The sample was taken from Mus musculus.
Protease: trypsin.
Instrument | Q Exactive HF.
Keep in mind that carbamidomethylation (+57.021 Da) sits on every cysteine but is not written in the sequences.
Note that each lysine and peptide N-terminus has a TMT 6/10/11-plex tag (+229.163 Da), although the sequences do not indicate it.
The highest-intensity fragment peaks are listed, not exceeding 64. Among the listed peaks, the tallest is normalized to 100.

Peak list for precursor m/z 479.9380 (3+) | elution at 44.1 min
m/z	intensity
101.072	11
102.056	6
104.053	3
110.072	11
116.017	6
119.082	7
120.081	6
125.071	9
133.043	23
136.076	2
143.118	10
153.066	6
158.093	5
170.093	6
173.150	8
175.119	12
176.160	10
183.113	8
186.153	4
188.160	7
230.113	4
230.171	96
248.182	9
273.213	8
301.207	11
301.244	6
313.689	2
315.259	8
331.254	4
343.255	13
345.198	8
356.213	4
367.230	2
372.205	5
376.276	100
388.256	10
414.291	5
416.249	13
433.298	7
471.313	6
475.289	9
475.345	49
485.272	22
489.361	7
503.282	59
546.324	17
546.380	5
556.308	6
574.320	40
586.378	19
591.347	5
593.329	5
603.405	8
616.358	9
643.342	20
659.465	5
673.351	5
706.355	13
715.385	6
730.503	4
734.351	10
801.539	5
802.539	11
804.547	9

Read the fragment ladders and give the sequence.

A neutral mass of 1436.792 Da follows from the precursor at m/z 479.9380 with charge 3+.

y ladder, starting at 19.018 for water plus a proton, read from the C-terminus:
y1 376.276: +357.258 = K(+229.16)
y2 475.345: +99.069 = V
y3 603.405: +128.060 = Q
Delta (MH+ - last y): 834.39 = an unresolved gap

b series (read from the N-terminus; start 1.007, a proton):
b1 416.249: +415.242 = W with the terminal +229.16
b2 503.282: +87.033 = S
b3 574.320: +71.038 = A
b4 734.351: +160.031 = C(+57.02)

From b 734.351, y 603.405 and the neutral mass: 101.05 = T

The assignment is WSACTQVK, and calculation gives its mass as 1436.785 Da.

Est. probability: 0.99
Assigned peaks:
ion	m/z
y1	376.276
y2	475.345
y3	603.405
b1	416.249
b2	503.282
b3	574.320
b4	734.351
y3-NH3	586.378
b2-H2O	485.272
b3-H2O	556.308
a1	388.256
a2	475.289
a3	546.324
a4	706.355
TQ internal	230.113
Imm-Q	101.072
Imm-C(cam)	133.043
intact tag	230.171